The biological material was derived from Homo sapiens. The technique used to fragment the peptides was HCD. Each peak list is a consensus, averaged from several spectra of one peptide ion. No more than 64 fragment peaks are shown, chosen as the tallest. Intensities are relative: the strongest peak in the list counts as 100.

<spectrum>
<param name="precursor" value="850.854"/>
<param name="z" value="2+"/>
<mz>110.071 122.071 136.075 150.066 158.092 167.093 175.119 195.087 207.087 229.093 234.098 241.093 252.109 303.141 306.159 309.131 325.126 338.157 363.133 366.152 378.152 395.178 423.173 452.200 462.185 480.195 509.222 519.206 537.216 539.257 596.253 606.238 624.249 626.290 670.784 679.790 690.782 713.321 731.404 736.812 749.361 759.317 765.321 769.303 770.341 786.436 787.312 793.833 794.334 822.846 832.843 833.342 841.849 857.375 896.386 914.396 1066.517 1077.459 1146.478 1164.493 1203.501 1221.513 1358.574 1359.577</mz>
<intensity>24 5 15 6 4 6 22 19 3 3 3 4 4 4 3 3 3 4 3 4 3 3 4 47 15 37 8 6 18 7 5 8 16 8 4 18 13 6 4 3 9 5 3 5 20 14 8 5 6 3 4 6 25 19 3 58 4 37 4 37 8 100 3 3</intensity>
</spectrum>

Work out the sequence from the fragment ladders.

Charge 2+ and m/z 850.854 put the neutral mass of the precursor at 1699.693 Da.

Reading the y ions from the C-terminus, with water plus a proton (19.018) as the start:
y1 175.119: +156.101 = R
y(n) 539.257: +364.138 = an unassigned stretch
y(n) 626.290: +87.033 = S
y(n) 713.321: +87.031 = S
y(n) 770.341: +57.020 = G
y(n) 857.375: +87.034 = S
y(n) 914.396: +57.021 = G
y(n) 1077.459: +163.063 = Y
y(n) 1164.493: +87.034 = S
y(n) 1221.513: +57.020 = G
y(n) 1358.574: +137.061 = H
Intact peptide (MH+) less the final y ion: 342.13 = an unassigned stretch

b fragments, read from the N-terminus, starting with one proton (1.007):
b(n) 229.093: +228.086 = a gap that could be M + P, or N + N
b(n) 480.195: +251.102 = a gap that could be H + N
b(n) 537.216: +57.021 = G
b(n) 624.249: +87.033 = S
b(n) 787.312: +163.063 = Y

From b 229.093, y 1358.574 and the neutral mass: 114.04 = possibly N, or G + G

These steps get as far as <gap 228.086><gap 114.04>HGSYGSGSS<gap 364.138>R, leaving the gaps open.

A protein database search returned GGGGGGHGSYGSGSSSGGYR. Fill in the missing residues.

228.086 = GGGG (calculated 228.086)
114.04 = GG (calculated 114.043)
364.138 = SGGY (calculated 364.138)
Peptide mass: 1699.693 Da (calculated).

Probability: 99%
Marked peaks:
y(1) 175.12
y(5) 539.26
y(6) 626.29
y(7) 713.32
y(8) 770.34
y(9) 857.38
y(10) 914.40
y(11) 1077.46
y(12) 1164.49
y(13) 1221.51
y(14) 1358.57
y(14)²⁺ 679.79
y(16)²⁺ 736.81
y(17)²⁺ 765.32
y(18)²⁺ 793.83
b(4) 229.09
b(7) 480.20
b(8) 537.22
b(9) 624.25
b(10) 787.31
y(1)-NH3 158.09
y(10)-H2O 896.39
y(12)-H2O 1146.48
y(13)-H2O 1203.50
y(14)-H2O²⁺ 670.78
b(6)-H2O 325.13
b(7)-H2O 462.19
b(8)-H2O 519.21
b(9)-H2O 606.24
b(10)-H2O 769.30
a(7) 452.20
a(8) 509.22
a(9) 596.25
a(10) 759.32
p-H2O²⁺ 841.85
GH-CO internal 167.09
GH internal 195.09
GGH internal 252.11
GGGH internal 309.13
immonium H 110.07
immonium Y 136.08
y(18)²⁺ 13C 794.33
y(14) 13C 1359.58